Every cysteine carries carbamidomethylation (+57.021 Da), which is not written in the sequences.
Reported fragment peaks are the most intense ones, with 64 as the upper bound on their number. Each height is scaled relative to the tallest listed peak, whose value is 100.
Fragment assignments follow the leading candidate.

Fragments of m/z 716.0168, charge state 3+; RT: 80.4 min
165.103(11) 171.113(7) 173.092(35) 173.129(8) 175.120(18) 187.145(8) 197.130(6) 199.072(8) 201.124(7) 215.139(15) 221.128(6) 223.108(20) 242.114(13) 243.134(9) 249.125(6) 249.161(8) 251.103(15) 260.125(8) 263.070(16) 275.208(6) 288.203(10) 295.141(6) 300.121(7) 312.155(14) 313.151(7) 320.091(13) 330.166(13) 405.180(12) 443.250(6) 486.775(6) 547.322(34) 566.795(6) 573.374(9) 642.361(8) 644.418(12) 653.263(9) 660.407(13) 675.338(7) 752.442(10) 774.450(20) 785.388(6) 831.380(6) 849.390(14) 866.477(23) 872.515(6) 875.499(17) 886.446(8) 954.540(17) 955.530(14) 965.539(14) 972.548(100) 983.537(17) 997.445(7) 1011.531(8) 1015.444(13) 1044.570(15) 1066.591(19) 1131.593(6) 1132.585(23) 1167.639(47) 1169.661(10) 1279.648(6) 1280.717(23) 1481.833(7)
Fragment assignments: y1 175.120, y2 288.203, y5 547.322, y6 660.407, y7 774.450, y8 875.499, y9 972.548, y9++ 486.775, y10 1132.585, y10++ 566.795, y11 1279.648, b2 263.070, b3 320.091, b6 653.263, y9-H2O 954.540, y9-NH3 955.530, b2-CH4SO 199.072, b8-H2O 849.390, internal-PTN-H2O 295.141, internal-PTN 313.151
Suggested sequence: M[+15.9949]DGLGYLTFCPTNLGTTLR (99%)
Mods: oxidation on M1
Elemental formula: C93H148N24O30S2
Calculated mass: 2145.0235 Da
Bond coverage: 12 of 18
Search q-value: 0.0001
Precursor neutral mass: 2145.029 Da
Order not fixed by the main ion series: M1-D2, L4-Y6, L7-T8, G15-T17
Likely also present: TASYIESLITTVNGFSSVKK (3+), giving b2 173.092, b3 260.125, y2 275.208, y8 866.477, y9 965.539, y10 1066.591, y11 1167.639

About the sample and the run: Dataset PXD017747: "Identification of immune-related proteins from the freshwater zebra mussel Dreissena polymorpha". Taxon: Dreissena polymorpha. The study looks for immune proteins of the zebra mussel Dreissena polymorpha by exposing pooled hemolymph ex vivo for 4 h to the protozoan Cryptosporidium parvum or to RNA poly I:C (a virus mimic), against unexposed controls. Hemocytes and plasma were analysed separately by label-free shotgun proteomics, with five replicates per condition and compartment. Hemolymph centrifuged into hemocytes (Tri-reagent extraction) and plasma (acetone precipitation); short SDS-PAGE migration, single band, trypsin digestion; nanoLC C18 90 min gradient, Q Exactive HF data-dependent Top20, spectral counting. Proteolytic enzyme: trypsin. Run on Q Exactive HF.